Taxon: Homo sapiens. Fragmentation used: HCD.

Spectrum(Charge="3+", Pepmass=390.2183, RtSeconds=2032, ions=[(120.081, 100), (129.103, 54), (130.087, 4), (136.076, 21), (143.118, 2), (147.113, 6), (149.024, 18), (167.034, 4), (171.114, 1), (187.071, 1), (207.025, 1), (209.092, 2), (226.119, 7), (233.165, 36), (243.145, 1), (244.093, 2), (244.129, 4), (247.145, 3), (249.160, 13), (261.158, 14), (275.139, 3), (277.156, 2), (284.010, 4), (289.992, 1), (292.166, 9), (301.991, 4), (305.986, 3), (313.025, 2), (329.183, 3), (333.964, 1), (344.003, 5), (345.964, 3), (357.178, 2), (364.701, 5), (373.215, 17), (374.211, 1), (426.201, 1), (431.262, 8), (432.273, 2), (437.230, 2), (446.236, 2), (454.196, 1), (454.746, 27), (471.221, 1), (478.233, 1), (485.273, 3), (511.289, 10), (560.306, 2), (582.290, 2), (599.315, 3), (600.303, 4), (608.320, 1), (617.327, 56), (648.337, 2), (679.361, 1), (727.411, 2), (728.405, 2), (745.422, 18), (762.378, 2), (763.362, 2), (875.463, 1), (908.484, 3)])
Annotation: 120.081 [imm F], 617.327 [y(6)], 129.103 [y(1)-18], 233.165 [a(2)], 454.746 [b(8)^2], 136.076 [imm Y], 745.422 [y(7)], 373.215 [y(7)^2], 261.158 [b(2)], 249.160 [internal LY-28], 511.289 [y(9)^2], 292.166 [internal YK], 431.262 [y(4)], 147.113 [y(1)], 364.701 [y(7)-17^2], 130.087 [y(1)-17], 600.303 [y(6)-17], 244.129 [y(2)-17], 908.484 [b(8)], 599.315 [y(6)-18], 143.118 [internal GL-28], 277.156 [internal LY], 560.306 [y(5)], 244.093 [internal GEG], 446.236 [b(8)-17^2], 357.178 [internal GEGL], 727.411 [y(7)-18], 171.114 [internal GL], 243.145 [y(2)-18], 187.071 [internal GE], 478.233 [internal YKGE]
Candidate peptides:
1) FLYKGEGLNK (99%)
Modified residues: none | Elemental formula: C55H85N13O15 | Calculated mass: 1167.6288 Da | Mass error: +3.6 ppm | Bonds covered: 8 of 9 | Measured neutral mass: 1167.633 Da | Residues whose order the peaks leave open: G7-L8